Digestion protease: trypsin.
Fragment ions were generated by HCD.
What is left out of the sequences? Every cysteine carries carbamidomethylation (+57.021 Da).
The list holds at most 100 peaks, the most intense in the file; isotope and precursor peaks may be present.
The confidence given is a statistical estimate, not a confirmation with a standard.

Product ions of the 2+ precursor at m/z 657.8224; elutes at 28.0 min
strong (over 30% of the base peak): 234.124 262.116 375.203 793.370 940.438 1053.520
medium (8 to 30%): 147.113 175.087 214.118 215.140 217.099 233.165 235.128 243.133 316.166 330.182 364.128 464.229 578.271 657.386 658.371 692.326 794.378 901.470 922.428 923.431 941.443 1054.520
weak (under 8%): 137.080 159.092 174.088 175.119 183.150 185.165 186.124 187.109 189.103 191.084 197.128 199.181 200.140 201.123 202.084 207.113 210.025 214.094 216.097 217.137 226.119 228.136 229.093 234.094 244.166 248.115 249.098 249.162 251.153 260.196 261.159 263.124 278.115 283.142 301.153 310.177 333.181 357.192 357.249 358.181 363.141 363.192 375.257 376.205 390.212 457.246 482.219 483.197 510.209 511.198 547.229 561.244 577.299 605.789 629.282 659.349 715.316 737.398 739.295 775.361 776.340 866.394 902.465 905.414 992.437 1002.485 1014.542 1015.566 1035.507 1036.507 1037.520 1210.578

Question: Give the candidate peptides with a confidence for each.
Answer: NFLFTNNTTDK (99%)

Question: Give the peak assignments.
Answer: [(147.113, "y1"), (216.097, "int(TN)"), (229.093, "int(NN)"), (233.165, "int(FL-CO)"), (234.124, "a2"), (235.128, "a2 M+1"), (261.159, "int(FL)"), (262.116, "b2"), (357.192, "b3-H2O"), (358.181, "b3-NH3"), (363.192, "y3"), (375.203, "b3"), (376.205, "b3 M+1"), (464.229, "y4"), (561.244, "y5-NH3"), (578.271, "y5"), (692.326, "y6"), (775.361, "y7-H2O"), (776.340, "y7-NH3"), (793.370, "y7"), (794.378, "y7 M+1"), (922.428, "y8-H2O"), (923.431, "y8-H2O M+1"), (940.438, "y8"), (941.443, "y8 M+1"), (1035.507, "b9-H2O"), (1036.507, "y9-NH3"), (1037.520, "y9-NH3 M+1"), (1053.520, "b9"), (1054.520, "b9 M+1")]

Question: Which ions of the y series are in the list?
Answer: y1, y3, y4, y5, y6, y7 and y8.

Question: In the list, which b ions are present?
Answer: b2, b3 and b9.